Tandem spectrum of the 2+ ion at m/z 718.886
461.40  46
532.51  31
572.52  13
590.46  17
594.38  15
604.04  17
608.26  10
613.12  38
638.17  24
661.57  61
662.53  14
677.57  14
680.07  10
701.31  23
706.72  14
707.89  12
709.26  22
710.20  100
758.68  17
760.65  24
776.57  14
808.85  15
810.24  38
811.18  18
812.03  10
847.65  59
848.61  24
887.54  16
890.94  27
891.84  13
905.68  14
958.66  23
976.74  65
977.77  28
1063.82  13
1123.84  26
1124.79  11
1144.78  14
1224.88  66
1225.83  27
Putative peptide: LVTFESVEASVQK [almost certain]
Elemental formula: C64H105N15O22; Calculated monoisotopic mass: 1435.7559 Da; Explained intensity: 73%; Bond coverage: 8 of 12; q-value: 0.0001; Precursor neutral mass: 1435.757 Da; Stretches of unproven order: L1-V2, A9-S10, V11-K13
Fragment ions: y4+ or b4+ = 461.40, y5+ = 532.51, b5-H2O+ = 572.52, b5+ = 590.46, y11++ = 613.12, y6+ = 661.57, y6+ M+1 = 662.53, b6+ = 677.57, p-H2O++ = 710.20, b7-H2O+ = 758.68, y7+ = 760.65, b7+ = 776.57, y8+ = 847.65, y8+ M+1 = 848.61, b8+ = 905.68, b9-H2O+ or y9-H2O+ = 958.66, y9+ = 976.74, y9+ M+1 = 977.77, b10+ = 1063.82, y10+ = 1123.84, y10+ M+1 = 1124.79, b11-H2O+ = 1144.78, y11+ = 1224.88, y11+ M+1 = 1225.83

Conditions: The biological source of the sample is Selaginella moellendorffii. The sample: run type: fraction series; material: green tissue; extract: native protein extract, size exclusion chromatography; fraction: SEC fraction 26. Peptides were generated by digestion with trypsin. Spectra were acquired on Orbitrap Fusion Lumos. Fragment m/z values are accurate only to about 0.5.